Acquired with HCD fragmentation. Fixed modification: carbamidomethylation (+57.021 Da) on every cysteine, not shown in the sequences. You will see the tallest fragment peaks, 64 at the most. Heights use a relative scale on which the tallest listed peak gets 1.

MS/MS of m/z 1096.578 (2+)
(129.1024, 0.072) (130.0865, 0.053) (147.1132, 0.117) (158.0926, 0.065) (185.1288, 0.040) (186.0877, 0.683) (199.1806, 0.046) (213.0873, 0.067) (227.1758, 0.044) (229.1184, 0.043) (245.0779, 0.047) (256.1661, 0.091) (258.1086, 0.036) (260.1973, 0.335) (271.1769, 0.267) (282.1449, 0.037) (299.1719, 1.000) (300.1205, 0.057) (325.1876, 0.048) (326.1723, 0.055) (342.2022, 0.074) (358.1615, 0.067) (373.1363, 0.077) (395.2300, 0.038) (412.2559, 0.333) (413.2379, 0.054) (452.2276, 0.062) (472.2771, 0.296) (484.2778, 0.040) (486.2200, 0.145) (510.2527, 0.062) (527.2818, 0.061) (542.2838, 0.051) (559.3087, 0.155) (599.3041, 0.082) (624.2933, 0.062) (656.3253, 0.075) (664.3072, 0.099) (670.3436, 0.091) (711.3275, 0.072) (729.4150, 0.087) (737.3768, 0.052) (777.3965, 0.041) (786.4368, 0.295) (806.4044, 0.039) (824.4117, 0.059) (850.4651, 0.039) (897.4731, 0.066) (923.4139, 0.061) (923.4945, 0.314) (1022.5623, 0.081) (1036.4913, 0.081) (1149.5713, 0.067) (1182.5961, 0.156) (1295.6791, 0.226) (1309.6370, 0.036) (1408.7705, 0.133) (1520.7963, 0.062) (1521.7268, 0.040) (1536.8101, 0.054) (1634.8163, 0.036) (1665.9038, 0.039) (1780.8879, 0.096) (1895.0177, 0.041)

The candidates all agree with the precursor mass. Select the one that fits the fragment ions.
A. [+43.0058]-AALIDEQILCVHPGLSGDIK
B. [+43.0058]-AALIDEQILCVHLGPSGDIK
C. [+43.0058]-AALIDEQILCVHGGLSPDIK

Choose C, [+43.0058]-AALIDEQILCVHGGLSPDIK.

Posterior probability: 99%
Fragment matches: {"129.1024": "y1-H2O", "130.0865": "y1-NH3", "147.1132": "y1", "158.0926": "a2", "185.1288": "int. AL", "186.0877": "b2", "199.1806": "int. LI-CO", "213.0873": "int. PD", "227.1758": "int. LI", "229.1184": "int. ID", "245.0779": "int. DE", "258.1086": "int. EQ", "260.1973": "y2", "271.1769": "a3", "299.1719": "b3", "300.1205": "int. SPD", "326.1723": "int. PDI", "342.2022": "int. LID", "358.1615": "int. IDE", "373.1363": "int. DEQ", "412.2559": "b4", "413.2379": "int. ALID", "472.2771": "y4", "484.2778": "int. EQIL", "486.2200": "int. IDEQ", "510.2527": "int. LCVH", "527.2818": "b5", "542.2838": "y5-NH3", "559.3087": "y5", "656.3253": "b6", "729.4150": "y7", "786.4368": "y8", "897.4731": "b8", "923.4945": "y9", "1022.5623": "y10", "1182.5961": "y11", "1295.6791": "y12", "1408.7705": "y13", "1536.8101": "y14", "1780.8879": "y16"}